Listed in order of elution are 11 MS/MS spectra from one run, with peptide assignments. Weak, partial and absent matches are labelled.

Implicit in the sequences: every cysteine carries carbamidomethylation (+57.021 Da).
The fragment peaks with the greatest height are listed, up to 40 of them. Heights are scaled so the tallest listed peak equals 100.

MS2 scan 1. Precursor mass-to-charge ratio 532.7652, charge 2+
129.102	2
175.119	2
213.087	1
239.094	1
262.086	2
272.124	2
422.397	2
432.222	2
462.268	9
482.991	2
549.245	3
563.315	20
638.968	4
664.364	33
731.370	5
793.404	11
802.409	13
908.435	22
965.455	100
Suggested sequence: VGDETTSSLR [99%]
Error: +1.2 ppm; From protein: Collagen alpha-1(XIV) chain (COL14A1, Q05707); Taxon: Homo sapiens
Peak annotations:
175.119	y1 +R
462.268	y4 +SSL
563.315	y5 +T
664.364	y6 +T
793.404	y7 +E
908.435	y8 +D
965.455	y9 +G
272.124	b3 +VGD
129.102	a2

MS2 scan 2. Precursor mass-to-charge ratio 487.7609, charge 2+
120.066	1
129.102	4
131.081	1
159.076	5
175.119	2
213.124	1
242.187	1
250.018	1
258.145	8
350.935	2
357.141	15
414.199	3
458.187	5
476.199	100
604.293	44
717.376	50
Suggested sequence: TGVLKPGSDT [99%]
Error: -0.8 ppm; From protein: Chymase (CMA1, P23946); Taxon: Homo sapiens
Peak annotations:
120.066	y1 +T
476.199	y5
604.293	y6 +K
717.376	y7 +L
159.076	b2 +TG
258.145	b3 +V
458.187	y5-H2O
131.081	a2
242.187	internal-LK
357.141	internal-PGSD

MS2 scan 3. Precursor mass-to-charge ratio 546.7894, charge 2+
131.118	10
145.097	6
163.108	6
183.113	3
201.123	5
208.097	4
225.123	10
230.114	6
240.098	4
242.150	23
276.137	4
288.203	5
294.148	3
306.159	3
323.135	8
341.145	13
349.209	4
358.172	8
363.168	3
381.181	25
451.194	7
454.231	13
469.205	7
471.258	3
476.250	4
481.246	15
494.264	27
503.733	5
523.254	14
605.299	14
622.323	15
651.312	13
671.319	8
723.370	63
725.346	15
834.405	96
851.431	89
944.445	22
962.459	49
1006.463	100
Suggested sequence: LQQTQLSM(+15.99)K [99%]
Error: -0.2 ppm; From protein: Collagen alpha-3(V) chain (COL5A3, P25940); Taxon: Homo sapiens
Peak annotations:
294.148	y2 +M(+15.99)K
381.181	y3 +S
494.264	y4 +L
622.323	y5 +Q
723.370	y6 +T
851.431	y7 +Q
242.150	b2 +LQ
471.258	b4 +QT
276.137	y2-H2O
363.168	y3-H2O
476.250	y4-H2O
605.299	y5-NH3
834.405	y7-NH3
962.459	y8-NH3
481.246	y8-H2O^2
225.123	b2-NH3
454.231	b4-NH3
183.113	internal-LS-H2O
201.123	internal-LS
230.114	internal-QT
358.172	internal-QQT

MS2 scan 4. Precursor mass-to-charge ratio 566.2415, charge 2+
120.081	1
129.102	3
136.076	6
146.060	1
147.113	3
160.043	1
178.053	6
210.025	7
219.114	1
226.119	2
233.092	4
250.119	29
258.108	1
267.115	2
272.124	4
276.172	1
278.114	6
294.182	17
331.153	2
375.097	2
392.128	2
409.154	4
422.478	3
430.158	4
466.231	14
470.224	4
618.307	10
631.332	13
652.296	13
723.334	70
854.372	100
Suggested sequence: NYMAADGDFK [99%]
Error: -1.6 ppm; From protein: Galectin-1 (LGALS1, P09382); Taxon: Homo sapiens
Peak annotations:
147.113	y1 +K
294.182	y2 +F
466.231	y4 +GD
652.296	y6 +AD
723.334	y7 +A
854.372	y8 +M
278.114	b2 +NY
409.154	b3 +M
129.102	y1-H2O
276.172	y2-H2O
392.128	b3-NH3
250.119	a2
258.108	internal-AAD
120.081	imm(F)
136.076	imm(Y)

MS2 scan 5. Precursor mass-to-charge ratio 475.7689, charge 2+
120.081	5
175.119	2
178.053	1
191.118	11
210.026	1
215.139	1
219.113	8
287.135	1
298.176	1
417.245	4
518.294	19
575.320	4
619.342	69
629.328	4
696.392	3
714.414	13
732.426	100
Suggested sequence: AFLTTLER [99%]
Error: -0.0 ppm; From protein: Estradiol 17-beta-dehydrogenase 11 (HSD17B11, Q8NBQ5); Taxon: Homo sapiens
Peak annotations:
175.119	y1 +R
417.245	y3 +LE
518.294	y4 +T
619.342	y5 +T
732.426	y6 +L
219.113	b2 +AF
287.135	y2-NH3
714.414	y6-H2O
191.118	a2
215.139	internal-LT
120.081	imm(F)

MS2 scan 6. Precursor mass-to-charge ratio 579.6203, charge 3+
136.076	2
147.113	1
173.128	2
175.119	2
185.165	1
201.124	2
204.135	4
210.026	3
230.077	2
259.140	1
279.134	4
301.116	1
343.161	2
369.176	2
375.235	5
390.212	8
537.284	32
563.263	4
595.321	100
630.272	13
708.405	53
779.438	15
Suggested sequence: INDATDVNDALGYVTR [90%]
Error: +0.8 ppm; From protein: Collagen alpha-1(VI) chain (COL6A1, P12109); Taxon: Homo sapiens
Peak annotations:
175.119	y1 +R
375.235	y3 +VT
595.321	y5 +GY
708.405	y6 +L
779.438	y7 +A
343.161	b3 +IND
630.272	b6 +ATD
259.140	y2-NH3
173.128	internal-VT-CO
201.124	internal-VT
230.077	internal-ND
301.116	internal-NDA
136.076	imm(Y)

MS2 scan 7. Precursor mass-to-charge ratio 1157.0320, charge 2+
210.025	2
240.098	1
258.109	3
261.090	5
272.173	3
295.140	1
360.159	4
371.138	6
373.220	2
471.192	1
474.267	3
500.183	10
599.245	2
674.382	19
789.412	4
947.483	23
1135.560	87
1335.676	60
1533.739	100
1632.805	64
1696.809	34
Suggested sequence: EQMEVVNM(+15.99)SLSTSADSLTTPR picked at isotope +1 [90%]
From protein: Laminin subunit alpha-4 (LAMA4, Q16363); Taxon: Homo sapiens
Peak annotations:
272.173	y2 +PR
373.220	y3 +T
474.267	y4 +T
674.382	y6 +SL
789.412	y7 +D
947.483	y9 +SA
1135.560	y11 +ST
1335.676	y13 +SL
258.109	b2 +EQ
240.098	b2-H2O
371.138	b3-H2O
500.183	b4-H2O
599.245	b5-H2O
261.090	internal-ME
360.159	internal-MEV

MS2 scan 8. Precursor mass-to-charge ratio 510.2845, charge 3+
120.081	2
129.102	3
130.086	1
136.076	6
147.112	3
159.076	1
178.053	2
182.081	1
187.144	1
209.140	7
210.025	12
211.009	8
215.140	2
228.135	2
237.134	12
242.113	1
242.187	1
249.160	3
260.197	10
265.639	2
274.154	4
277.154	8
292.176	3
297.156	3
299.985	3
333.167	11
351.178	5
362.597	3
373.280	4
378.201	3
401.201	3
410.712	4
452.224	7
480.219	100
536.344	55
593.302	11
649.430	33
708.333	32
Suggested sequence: HVNEIN(+0.98)ATIYLLK [90%]
Error: +1.3 ppm; From protein: Laminin subunit alpha-4 (LAMA4, Q16363); Taxon: Homo sapiens
Peak annotations:
147.112	y1 +K
260.197	y2 +L
373.280	y3 +L
187.144	y3^2
536.344	y4 +Y
649.430	y5 +I
237.134	b2 +HV
351.178	b3 +N
480.219	b4 +E
593.302	b5 +I
297.156	b5^2
708.333	b6 +N(+0.98)
129.102	y1-H2O
130.086	y1-NH3
242.187	y2-H2O
333.167	b3-H2O
209.140	a2
452.224	a4
215.140	internal-TI
249.160	internal-IY-CO
277.154	internal-IY
378.201	internal-TIY
401.201	internal-IN(+0.98)AT
136.076	imm(Y)

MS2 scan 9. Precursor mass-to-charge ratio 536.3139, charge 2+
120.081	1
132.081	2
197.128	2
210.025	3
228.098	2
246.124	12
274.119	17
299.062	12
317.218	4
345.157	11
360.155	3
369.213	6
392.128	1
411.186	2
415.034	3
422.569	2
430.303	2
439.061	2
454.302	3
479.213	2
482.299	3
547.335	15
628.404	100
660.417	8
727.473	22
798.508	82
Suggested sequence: SWAVPTLGLK [99%]
Error: +0.8 ppm; From protein: Cytochrome c oxidase subunit 2 (MT-CO2, P00403); Taxon: Homo sapiens
Peak annotations:
317.218	y3 +GLK
430.303	y4 +L
628.404	y6 +PT
727.473	y7 +V
798.508	y8 +A
274.119	b2 +SW
345.157	b3 +A
246.124	a2
197.128	internal-VP
369.213	internal-AVPT
482.299	internal-PTLGL

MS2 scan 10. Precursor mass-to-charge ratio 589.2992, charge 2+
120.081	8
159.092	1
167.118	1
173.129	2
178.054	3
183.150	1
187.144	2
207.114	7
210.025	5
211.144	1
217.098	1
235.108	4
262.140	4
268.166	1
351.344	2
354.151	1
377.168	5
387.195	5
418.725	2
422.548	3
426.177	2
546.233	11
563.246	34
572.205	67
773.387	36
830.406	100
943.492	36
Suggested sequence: FSLGPIWDDK [99%]
Error: +2.0 ppm; From protein: Collagen alpha-6(VI) chain (COL6A6, A6NMZ7); Taxon: Homo sapiens
Peak annotations:
262.140	y2 +DK
377.168	y3 +D
563.246	y4 +W
773.387	y6 +PI
387.195	y6^2
830.406	y7 +G
943.492	y8 +L
235.108	b2 +FS
217.098	b2-H2O
207.114	a2
183.150	internal-PI-CO
211.144	internal-PI
268.166	internal-LGP
120.081	imm(F)
159.092	imm(W)

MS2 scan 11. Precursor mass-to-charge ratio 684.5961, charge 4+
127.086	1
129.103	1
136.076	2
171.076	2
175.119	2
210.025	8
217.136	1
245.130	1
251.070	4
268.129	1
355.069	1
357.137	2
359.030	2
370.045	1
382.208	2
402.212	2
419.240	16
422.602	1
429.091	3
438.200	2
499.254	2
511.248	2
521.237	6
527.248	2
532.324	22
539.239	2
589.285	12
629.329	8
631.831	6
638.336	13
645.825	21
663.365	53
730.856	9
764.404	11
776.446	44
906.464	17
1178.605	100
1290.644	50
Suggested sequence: GP(+15.99)P(+15.99)GRPGLP(+15.99)GADGLP(+15.99)GPP(+15.99)GTMLMLPFR [30%]
Peak annotations:
175.119	y1 +R
419.240	y3 +PF
532.324	y4 +L
663.365	y5 +M
776.446	y6 +L
1178.605	y10
638.336	y11^2 +P
171.076	b2 +GP(+15.99)
764.404	b8
589.285	b13^2
1290.644	b14 +L
645.825	b14^2
730.856	b16^2 +P(+15.99)G
402.212	y3-NH3
629.329	y11-H2O^2
217.136	internal-ML-CO
245.130	internal-ML
268.129	internal-P(+15.99)GP
438.200	internal-P(+15.99)GPP(+15.99)G
527.248	internal-P(+15.99)GADGL

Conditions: Species: Homo sapiens. The study asks whether the tumor extracellular matrix directly educates tumor-associated macrophage phenotypes in ovarian cancer omental metastasis. Patient metastatic tissues were decellularized, and their ECM composition was profiled by ECM-focused proteomics; these profiles were grouped into ECM composition groups and related to disease score and immune cell counts. Monocytes were then cultured on the decellularized tissues. Conditions of this sample: clinical group: ovarian cancer metastasis; extract: ECM enrichment, urea solubilization, trypsin digest. Proteins were cut into peptides with trypsin. Note that the instrument was Q Exactive.